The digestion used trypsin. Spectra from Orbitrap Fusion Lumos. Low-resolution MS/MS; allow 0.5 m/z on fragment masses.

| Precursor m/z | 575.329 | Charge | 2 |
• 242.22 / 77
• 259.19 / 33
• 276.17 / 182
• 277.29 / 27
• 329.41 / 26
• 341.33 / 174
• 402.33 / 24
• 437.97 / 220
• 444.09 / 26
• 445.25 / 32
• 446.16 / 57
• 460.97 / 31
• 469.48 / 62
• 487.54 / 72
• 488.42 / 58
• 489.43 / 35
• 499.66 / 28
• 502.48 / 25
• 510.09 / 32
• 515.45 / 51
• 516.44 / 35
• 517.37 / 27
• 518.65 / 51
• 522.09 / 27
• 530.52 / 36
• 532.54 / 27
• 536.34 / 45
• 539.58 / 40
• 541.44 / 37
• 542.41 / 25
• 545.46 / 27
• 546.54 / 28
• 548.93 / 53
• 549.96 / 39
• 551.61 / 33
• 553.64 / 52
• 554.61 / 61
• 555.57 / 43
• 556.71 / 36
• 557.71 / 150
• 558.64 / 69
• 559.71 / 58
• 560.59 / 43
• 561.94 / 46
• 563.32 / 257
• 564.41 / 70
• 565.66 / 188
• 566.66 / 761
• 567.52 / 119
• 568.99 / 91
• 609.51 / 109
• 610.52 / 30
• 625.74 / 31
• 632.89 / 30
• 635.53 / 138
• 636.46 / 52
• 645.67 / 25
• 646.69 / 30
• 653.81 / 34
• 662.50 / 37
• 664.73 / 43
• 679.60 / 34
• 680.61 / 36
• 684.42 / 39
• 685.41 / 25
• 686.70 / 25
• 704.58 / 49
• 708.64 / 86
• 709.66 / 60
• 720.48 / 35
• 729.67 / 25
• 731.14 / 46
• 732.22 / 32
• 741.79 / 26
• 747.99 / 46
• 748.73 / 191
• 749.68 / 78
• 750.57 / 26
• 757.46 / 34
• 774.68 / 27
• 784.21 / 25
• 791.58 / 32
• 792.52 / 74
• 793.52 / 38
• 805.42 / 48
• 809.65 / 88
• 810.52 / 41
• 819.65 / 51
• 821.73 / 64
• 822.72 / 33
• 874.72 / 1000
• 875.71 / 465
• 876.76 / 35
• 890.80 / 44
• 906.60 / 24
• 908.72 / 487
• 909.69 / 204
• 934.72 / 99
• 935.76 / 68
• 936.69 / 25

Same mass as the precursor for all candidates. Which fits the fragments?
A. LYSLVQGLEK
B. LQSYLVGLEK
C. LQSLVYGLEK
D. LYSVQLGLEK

C. Matched ions (b and y): 6 for A, 10 for B, 12 for C and 7 for D.

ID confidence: very high
Fragment assignments: y2 at 276.17, b3 at 329.41, b5 at 541.44, parent-18^2 at 566.66, y5 at 609.51, y5 isotope at 610.52, b6 at 704.58, y6 at 708.64, y7 at 821.73, y7 isotope at 822.72, b8 at 874.72, b8 isotope at 875.71, y8 at 908.72, y8 isotope at 909.69